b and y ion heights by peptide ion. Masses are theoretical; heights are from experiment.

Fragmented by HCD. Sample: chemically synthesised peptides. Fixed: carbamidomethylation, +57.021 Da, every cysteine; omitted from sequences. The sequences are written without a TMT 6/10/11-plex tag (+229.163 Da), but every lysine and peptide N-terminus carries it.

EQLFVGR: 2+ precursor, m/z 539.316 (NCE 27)
175.119|0.580 (y1)
232.140|0.110 (y2)
359.213|0.340 (b1)
360.214|0.050 (y6²⁺)
478.277|0.140 (y4)
487.271|0.500 (b2)
591.361|0.150 (y5)
600.355|0.860 (b3)
719.420|0.530 (y6)
747.424|1.000 (b4)
846.492|0.440 (b5)
903.514|0.320 (b6)

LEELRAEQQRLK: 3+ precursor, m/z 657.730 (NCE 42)
323.234|0.021 (y3²⁺)
343.254|0.430 (b1)
376.276|1.000 (y1)
387.263|0.086 (y4²⁺)
435.766|0.194 (b5²⁺)
451.293|0.333 (y5²⁺)
472.297|0.559 (b2)
489.360|0.667 (y2)
515.814|0.054 (y6²⁺)
535.806|0.161 (b7²⁺)
551.333|0.183 (y7²⁺)
599.835|0.075 (b8²⁺)
601.339|0.785 (b3)
629.383|0.065 (y8²⁺)
645.461|0.054 (y3)
663.864|0.086 (b9²⁺)
685.925|0.527 (y9²⁺)
714.424|0.215 (b4)
741.915|0.344 (b10²⁺)
750.446|0.140 (y10²⁺)
773.519|0.054 (y4)
798.457|0.065 (b11²⁺)
814.968|0.108 (y11²⁺)
870.525|0.097 (b5)
1030.621|0.043 (y6)
1070.604|0.086 (b7)
1101.658|0.129 (y7)
1326.721|0.032 (b9)

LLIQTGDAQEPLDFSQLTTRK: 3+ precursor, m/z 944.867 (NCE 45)
343.254|0.980 (b1)
376.276|0.260 (y1)
456.338|1.000 (b2)
488.311|0.010 (y6²⁺)
532.377|0.020 (y2)
569.422|0.520 (b3)
605.361|0.090 (y8²⁺)
633.424|0.030 (y3)
697.481|0.310 (b4)
734.472|0.050 (y4)
767.943|0.050 (y11²⁺)
798.529|0.060 (b5)
847.556|0.040 (y5)
855.550|0.030 (b6)
970.577|0.250 (b7)
975.615|0.030 (y6)
1041.614|0.070 (b8)
1062.647|0.060 (y7)
1169.673|0.040 (b9)
1209.715|0.160 (y8)
1298.715|0.020 (b10)
1324.742|0.040 (y9)
1437.826|0.020 (y10)
1534.879|0.090 (y11)
1663.922|0.010 (y12)

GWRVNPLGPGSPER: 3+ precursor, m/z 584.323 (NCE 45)
175.119|1.000 (y1)
287.192|0.150 (b1)
304.162|0.030 (y2)
315.190|0.230 (b3²⁺)
321.664|0.050 (y6²⁺)
364.724|0.020 (b4²⁺)
401.214|0.200 (y3)
421.745|0.270 (b5²⁺)
470.272|0.220 (b6²⁺)
473.271|0.210 (b2)
488.246|0.070 (y4)
526.814|0.120 (b7²⁺)
545.268|0.180 (y5)
555.325|0.380 (b8²⁺)
603.851|0.070 (b9²⁺)
629.372|0.050 (b3)
632.362|0.220 (b10²⁺)
639.849|0.010 (y12²⁺)
642.321|0.310 (y6)
675.878|0.070 (b11²⁺)
699.342|0.650 (y7)
728.440|0.040 (b4)
788.925|0.040 (b13²⁺)
812.426|0.170 (y8)
842.483|0.100 (b5)
909.479|0.370 (y9)
939.536|0.030 (b6)
1023.522|0.130 (y10)
1052.620|0.040 (b7)
1109.642|0.080 (b8)
1122.590|0.090 (y11)

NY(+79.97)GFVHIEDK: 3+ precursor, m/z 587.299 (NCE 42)
344.213|0.160 (b1)
376.276|0.820 (y1)
435.748|0.120 (y5²⁺)
491.303|0.330 (y2)
514.234|0.140 (b6²⁺)
587.243|0.120 (b2)
587.327|0.060 (y8²⁺)
620.345|0.870 (y3)
644.264|0.540 (b3)
733.429|0.560 (y4)
791.333|1.000 (b4)
870.488|0.110 (y5)
890.401|0.660 (b5)
1027.460|0.030 (b6)

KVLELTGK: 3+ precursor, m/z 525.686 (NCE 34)
267.676|0.020 (y3²⁺)
294.218|0.150 (b1²⁺)
343.752|0.310 (b2²⁺)
376.276|0.070 (y1)
400.294|0.450 (b3²⁺)
433.297|0.320 (y2)
464.815|1.000 (b4²⁺)
521.357|0.570 (b5²⁺)
534.345|0.500 (y3)
571.881|0.260 (b6²⁺)
587.428|0.060 (b1)
600.392|0.080 (b7²⁺)
647.429|0.320 (y4)
686.497|0.030 (b2)
776.472|0.300 (y5)
799.581|0.020 (b3)
889.556|0.170 (y6)
928.623|0.090 (b4)
988.624|0.090 (y7)
1041.707|0.050 (b5)